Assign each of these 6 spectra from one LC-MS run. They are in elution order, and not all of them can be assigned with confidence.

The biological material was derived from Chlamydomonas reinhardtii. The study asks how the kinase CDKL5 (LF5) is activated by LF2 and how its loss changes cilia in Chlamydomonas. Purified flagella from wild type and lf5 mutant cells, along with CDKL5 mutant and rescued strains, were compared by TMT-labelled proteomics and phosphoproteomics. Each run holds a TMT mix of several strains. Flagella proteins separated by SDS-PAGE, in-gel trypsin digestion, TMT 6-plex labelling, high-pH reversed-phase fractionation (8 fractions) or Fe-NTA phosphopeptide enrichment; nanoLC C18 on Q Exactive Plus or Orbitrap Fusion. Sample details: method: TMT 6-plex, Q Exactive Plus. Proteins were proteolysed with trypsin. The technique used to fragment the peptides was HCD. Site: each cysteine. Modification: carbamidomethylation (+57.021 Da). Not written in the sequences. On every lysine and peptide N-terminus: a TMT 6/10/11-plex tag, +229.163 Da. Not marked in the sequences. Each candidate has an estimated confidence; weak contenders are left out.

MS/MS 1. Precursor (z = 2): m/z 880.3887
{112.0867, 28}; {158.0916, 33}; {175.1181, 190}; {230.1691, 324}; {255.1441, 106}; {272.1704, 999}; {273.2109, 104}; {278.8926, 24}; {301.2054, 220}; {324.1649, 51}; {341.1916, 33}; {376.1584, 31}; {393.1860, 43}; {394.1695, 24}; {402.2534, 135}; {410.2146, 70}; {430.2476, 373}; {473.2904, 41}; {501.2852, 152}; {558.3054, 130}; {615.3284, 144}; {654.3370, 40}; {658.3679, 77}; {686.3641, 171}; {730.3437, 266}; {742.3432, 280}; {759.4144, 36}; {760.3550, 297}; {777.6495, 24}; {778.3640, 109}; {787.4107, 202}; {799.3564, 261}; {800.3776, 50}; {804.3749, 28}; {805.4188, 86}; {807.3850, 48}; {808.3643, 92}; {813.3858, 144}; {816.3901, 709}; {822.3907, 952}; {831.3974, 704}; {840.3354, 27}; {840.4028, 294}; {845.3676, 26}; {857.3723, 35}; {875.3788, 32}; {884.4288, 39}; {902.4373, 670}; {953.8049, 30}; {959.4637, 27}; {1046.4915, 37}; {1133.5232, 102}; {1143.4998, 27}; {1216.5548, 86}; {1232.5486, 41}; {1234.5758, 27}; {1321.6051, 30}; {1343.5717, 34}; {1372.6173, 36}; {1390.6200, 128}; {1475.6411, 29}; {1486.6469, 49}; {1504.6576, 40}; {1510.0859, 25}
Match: AEAGGATN[Deamidated]GS[Phospho]STSSPR (probable)
Peak labels:
| m/z | ion |
|---|---|
| 112.0867 | imm(R-NH3) |
| 158.0916 | y1-NH3 |
| 175.1181 | y1 |
| 230.1691 | intact tag |
| 255.1441 | y2-NH3 |
| 272.1704 | y2 |
| 273.2109 | a1 |
| 301.2054 | b1 |
| 341.1916 | y3-H2O |
| 402.2534 | a2 |
| 430.2476 | b2 |
| 473.2904 | a3 |
| 501.2852 | b3 |
| 558.3054 | b4 |
| 615.3284 | b5 |
| 658.3679 | a6 |
| 686.3641 | b6 |
| 759.4144 | a7 |
| 760.3550 | y8-H3PO4 |
| 787.4107 | b7 |
| 831.3974 | p-H3PO4++ |
| 875.3788 | y9-H3PO4 |
| 884.4288 | b8-H2O |
| 902.4373 | b8 |
| 959.4637 | b9 |
| 1216.5548 | b12-H3PO4 |
| 1232.5486 | y14-H3PO4 |
| 1390.6200 | b14-H3PO4 |

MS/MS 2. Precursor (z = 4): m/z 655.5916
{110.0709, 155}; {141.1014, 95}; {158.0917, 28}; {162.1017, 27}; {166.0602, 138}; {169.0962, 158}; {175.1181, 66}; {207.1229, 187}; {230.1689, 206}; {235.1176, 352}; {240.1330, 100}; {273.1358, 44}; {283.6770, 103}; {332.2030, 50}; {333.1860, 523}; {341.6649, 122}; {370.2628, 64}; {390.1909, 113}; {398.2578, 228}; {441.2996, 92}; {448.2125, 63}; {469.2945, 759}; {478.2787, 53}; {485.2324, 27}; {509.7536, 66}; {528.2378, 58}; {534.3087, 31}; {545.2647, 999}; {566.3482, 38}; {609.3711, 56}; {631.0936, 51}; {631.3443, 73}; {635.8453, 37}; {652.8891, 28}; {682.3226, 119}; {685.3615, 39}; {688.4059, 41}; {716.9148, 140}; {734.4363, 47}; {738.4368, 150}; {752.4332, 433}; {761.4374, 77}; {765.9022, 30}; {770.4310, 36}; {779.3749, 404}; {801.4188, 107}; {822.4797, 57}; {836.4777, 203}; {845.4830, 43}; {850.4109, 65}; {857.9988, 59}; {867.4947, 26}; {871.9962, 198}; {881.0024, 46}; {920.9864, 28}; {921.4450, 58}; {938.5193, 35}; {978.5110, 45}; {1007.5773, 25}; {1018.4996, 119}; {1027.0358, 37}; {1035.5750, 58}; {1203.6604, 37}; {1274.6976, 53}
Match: PAAPPAGS[Phospho]KSAGAPAAPHPDTGR (probable) / PAAPPAGSKS[Phospho]AGAPAAPHPDTGR (unlikely)
Peak labels, taking the likeliest candidate:
| m/z | ion |
|---|---|
| 110.0709 | imm(H) |
| 141.1014 | internal-AP-CO |
| 158.0917 | y1-NH3 |
| 169.0962 | internal-AP |
| 175.1181 | y1 |
| 207.1229 | internal-PH-CO |
| 230.1689 | intact tag |
| 235.1176 | internal-PH |
| 240.1330 | internal-AAP |
| 273.1358 | y5++ |
| 333.1860 | y3 |
| 341.6649 | y6++ |
| 370.2628 | a2 |
| 390.1909 | y7++ |
| 398.2578 | b2 |
| 441.2996 | a3 |
| 448.2125 | y4 |
| 469.2945 | b3 |
| 509.7536 | y10++ |
| 528.2378 | y5-NH3 |
| 545.2647 | y5 |
| 566.3482 | b4 |
| 609.3711 | b9-H3PO4++ |
| 631.0936 | p-H3PO4++++ |
| 631.3443 | p-H3PO4++++ iso1 |
| 652.8891 | b10-H3PO4++ |
| 682.3226 | y6 |
| 688.4059 | b11-H3PO4++ |
| 716.9148 | b12-H3PO4++ |
| 734.4363 | b6 |
| 752.4332 | b13-H3PO4++ |
| 765.9022 | b12++ |
| 779.3749 | y7 |
| 801.4188 | b13++ |
| 836.4777 | b15-H3PO4++ |
| 850.4109 | y8 |
| 871.9962 | b16-H3PO4++ |
| 920.9864 | b16++ |
| 921.4450 | y9 |
| 978.5110 | y19-H3PO4++ |
| 1018.4996 | y10 |
| 1027.0358 | y20-H3PO4++ |

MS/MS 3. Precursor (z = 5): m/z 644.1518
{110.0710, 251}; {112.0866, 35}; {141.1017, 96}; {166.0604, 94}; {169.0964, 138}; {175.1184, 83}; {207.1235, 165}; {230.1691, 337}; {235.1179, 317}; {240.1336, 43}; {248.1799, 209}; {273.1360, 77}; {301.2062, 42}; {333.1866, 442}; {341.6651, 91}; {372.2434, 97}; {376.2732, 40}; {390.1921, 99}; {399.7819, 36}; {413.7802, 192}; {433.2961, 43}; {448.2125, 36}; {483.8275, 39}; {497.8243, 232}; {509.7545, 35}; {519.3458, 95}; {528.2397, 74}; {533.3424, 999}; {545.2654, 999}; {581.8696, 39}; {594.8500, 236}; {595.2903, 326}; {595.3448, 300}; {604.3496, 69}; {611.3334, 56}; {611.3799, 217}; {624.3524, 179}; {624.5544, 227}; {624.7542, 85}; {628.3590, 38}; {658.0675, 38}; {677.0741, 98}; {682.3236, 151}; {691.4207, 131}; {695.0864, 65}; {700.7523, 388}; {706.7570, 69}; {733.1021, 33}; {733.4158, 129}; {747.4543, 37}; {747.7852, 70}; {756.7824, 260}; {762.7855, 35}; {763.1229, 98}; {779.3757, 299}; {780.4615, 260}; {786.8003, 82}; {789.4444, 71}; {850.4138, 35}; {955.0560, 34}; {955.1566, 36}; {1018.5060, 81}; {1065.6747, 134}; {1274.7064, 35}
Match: AAPKPAAPPAGSKS[Phospho]AGAPAAPHPDTGR at M+1 (possible) / AAPKPAAPPAGS[Phospho]KSAGAPAAPHPDTGR at M+1 (possible)
Peak labels, taking the likeliest candidate:
| m/z | ion |
|---|---|
| 110.0710 | imm(H) |
| 112.0866 | imm(R-NH3) |
| 141.1017 | internal-AP-CO |
| 169.0964 | internal-AP |
| 175.1184 | y1 |
| 207.1235 | internal-PH-CO |
| 230.1691 | intact tag |
| 235.1179 | internal-PH |
| 240.1336 | internal-PAA |
| 273.1360 | y5++ |
| 301.2062 | b1 |
| 333.1866 | y3 |
| 341.6651 | y6++ |
| 372.2434 | b2 |
| 390.1921 | y7++ |
| 413.7802 | b4++ |
| 448.2125 | y4 |
| 497.8243 | b6++ |
| 509.7545 | y10++ |
| 528.2397 | y5-NH3 |
| 533.3424 | b7++ |
| 545.2654 | y5 |
| 581.8696 | b8++ |
| 611.3799 | b13+++ |
| 624.3524 | p-H3PO4^5 |
| 624.5544 | p-H3PO4^5 iso1 |
| 624.7542 | p-H3PO4^5 iso2 |
| 682.3236 | y6 |
| 733.4158 | b17+++ |
| 779.3757 | y7 |
| 789.4444 | b19+++ |
| 850.4138 | y8 |
| 1018.5060 | y10 |
| 1065.6747 | b7 |

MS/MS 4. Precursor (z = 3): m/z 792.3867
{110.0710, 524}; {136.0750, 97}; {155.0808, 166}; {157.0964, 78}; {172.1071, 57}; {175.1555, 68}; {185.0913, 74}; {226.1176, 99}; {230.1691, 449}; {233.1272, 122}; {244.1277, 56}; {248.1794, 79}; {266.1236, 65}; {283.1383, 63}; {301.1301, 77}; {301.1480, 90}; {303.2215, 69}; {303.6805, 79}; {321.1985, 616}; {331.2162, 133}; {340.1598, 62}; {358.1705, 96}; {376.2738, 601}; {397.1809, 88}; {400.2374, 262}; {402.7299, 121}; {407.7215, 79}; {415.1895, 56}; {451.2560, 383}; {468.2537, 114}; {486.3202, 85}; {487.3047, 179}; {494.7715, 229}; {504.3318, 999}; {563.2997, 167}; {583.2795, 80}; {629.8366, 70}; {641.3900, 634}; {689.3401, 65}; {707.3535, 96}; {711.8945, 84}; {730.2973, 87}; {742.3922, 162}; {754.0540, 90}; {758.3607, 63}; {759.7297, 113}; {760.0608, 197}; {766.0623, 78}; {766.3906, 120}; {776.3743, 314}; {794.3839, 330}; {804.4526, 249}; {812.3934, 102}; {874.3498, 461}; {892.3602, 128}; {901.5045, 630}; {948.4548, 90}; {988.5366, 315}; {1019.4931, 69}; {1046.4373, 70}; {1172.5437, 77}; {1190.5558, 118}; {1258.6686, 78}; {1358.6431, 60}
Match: TS[Phospho]YSGSPGAGGGVSPYHQK (probable)
Peak labels:
| m/z | ion |
|---|---|
| 110.0710 | imm(H) |
| 136.0750 | imm(Y) |
| 155.0808 | internal-PG |
| 157.0964 | internal-GV |
| 185.0913 | internal-SP |
| 226.1176 | internal-PGA |
| 230.1691 | intact tag |
| 244.1277 | internal-GVS |
| 266.1236 | internal-HQ |
| 283.1383 | internal-PGAG |
| 301.1301 | internal-YH |
| 301.1480 | internal-GGVS |
| 303.2215 | a1 |
| 321.1985 | y3++ |
| 331.2162 | b1 |
| 340.1598 | internal-PGAGG |
| 376.2738 | y1 |
| 397.1809 | internal-PGAGGG |
| 400.2374 | b2-H3PO4 |
| 402.7299 | y4++ |
| 451.2560 | y5++ |
| 486.3202 | y2-H2O |
| 487.3047 | y2-NH3 |
| 494.7715 | y6++ |
| 504.3318 | y2 |
| 563.2997 | b3-H3PO4 |
| 629.8366 | y10++ |
| 641.3900 | y3 |
| 707.3535 | b5-H3PO4 |
| 730.2973 | b4-H2O |
| 742.3922 | y13++ |
| 759.7297 | p-H3PO4+++ |
| 760.0608 | p-H3PO4+++ iso1 |
| 794.3839 | b6-H3PO4 |
| 804.4526 | y4 |
| 874.3498 | b6-H2O |
| 892.3602 | b6 |
| 901.5045 | y5 |
| 948.4548 | b8-H3PO4 |
| 988.5366 | y6 |
| 1019.4931 | b9-H3PO4 |
| 1046.4373 | b8 |
| 1190.5558 | b12-H3PO4 |
| 1258.6686 | y10 |

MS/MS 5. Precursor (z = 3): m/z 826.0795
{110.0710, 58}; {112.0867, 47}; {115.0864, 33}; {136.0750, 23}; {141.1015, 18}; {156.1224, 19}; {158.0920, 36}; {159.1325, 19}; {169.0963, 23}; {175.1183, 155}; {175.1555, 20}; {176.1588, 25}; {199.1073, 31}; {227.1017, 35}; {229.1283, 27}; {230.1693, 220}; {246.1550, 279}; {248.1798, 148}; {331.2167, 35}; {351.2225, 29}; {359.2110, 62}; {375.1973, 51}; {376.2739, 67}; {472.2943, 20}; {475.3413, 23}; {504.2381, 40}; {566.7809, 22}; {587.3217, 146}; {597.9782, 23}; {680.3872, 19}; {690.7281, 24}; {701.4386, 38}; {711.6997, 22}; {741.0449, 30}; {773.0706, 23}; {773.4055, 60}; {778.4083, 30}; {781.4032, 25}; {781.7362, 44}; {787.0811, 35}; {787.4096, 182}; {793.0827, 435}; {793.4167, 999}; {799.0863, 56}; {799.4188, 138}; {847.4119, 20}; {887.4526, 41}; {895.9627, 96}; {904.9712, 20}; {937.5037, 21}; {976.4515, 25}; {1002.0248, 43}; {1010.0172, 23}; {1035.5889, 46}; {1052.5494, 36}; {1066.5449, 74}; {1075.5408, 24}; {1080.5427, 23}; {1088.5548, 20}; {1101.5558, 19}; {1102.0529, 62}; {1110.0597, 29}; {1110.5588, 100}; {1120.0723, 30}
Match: ELDMTKS[Phospho]RELTEEEAR at M+1 (possible) / ELDMT[Phospho]KSRELTEEEAR at M+1 (possible)
Peak labels, taking the likeliest candidate:
| m/z | ion |
|---|---|
| 112.0867 | imm(R-NH3) |
| 158.0920 | y1-NH3 |
| 175.1183 | y1 |
| 229.1283 | y2-NH3 |
| 230.1693 | intact tag |
| 246.1550 | y2 |
| 331.2167 | a1 |
| 359.2110 | b1 |
| 375.1973 | y3 |
| 472.2943 | b2 |
| 504.2381 | y4 |
| 566.7809 | y9++ |
| 587.3217 | b3 |
| 793.0827 | p-H3PO4+++ |
| 793.4167 | p-H3PO4+++ iso1 |
| 847.4119 | y7 |
| 895.9627 | y13-H3PO4++ |
| 937.5037 | b12-H3PO4++ |
| 976.4515 | y8 |
| 1002.0248 | b13-H3PO4++ |
| 1010.0172 | y15-H3PO4++ |
| 1066.5449 | b14-H3PO4++ |

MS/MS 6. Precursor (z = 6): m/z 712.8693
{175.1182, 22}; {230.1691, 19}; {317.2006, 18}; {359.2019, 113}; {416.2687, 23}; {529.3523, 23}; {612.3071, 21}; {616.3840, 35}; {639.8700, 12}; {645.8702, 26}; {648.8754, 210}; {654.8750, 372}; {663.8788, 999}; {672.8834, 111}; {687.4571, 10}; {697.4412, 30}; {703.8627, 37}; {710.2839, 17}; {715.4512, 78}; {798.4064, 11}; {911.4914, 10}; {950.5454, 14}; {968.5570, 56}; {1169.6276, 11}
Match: RESFSSQTASASAAAAPPAVSESAPGPGSTAGSKPAS[Phospho]K at M+2 (unlikely) / RESFSSQTASASAAAAPPAVSESAPGPGSTAGS[Phospho]KPASK at M+2 (unlikely) / SDDAAGGAAAPDAEEASQATAAAPPTAIKTRSSSSSRPSR (unlikely) / RESFSSQTASASAAAAPPAVSESAPGPGS[Phospho]TAGSKPASK at M+2 (unlikely)
Peak labels, taking the likeliest candidate:
| m/z | ion |
|---|---|
| 230.1691 | intact tag |
| 529.3523 | y6-H3PO4++ |
| 612.3071 | b9++ |